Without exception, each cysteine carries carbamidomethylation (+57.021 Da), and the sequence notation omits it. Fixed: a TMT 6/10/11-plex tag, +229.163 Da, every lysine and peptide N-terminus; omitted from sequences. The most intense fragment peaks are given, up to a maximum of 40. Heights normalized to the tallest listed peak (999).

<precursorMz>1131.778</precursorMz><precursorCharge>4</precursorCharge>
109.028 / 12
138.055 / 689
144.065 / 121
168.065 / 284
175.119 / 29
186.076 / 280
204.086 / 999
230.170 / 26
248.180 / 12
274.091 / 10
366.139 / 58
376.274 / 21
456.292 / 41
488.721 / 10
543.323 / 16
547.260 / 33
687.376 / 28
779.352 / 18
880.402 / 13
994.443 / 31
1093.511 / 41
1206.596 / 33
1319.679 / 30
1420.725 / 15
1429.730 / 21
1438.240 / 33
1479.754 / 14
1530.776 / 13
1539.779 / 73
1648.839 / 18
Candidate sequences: not identified

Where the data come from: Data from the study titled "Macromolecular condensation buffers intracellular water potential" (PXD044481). The sample derives from Mus musculus. Primary mouse lung fibroblasts were adapted for two weeks to different temperatures and medium osmolarities to study proteome and phosphoproteome adaptation to changes in water potential. Ten samples (five conditions in duplicate) were TMT-labelled, pooled and fractionated. Proteins were digested with trypsin. MS instrument: Q Exactive | fragmentation: HCD.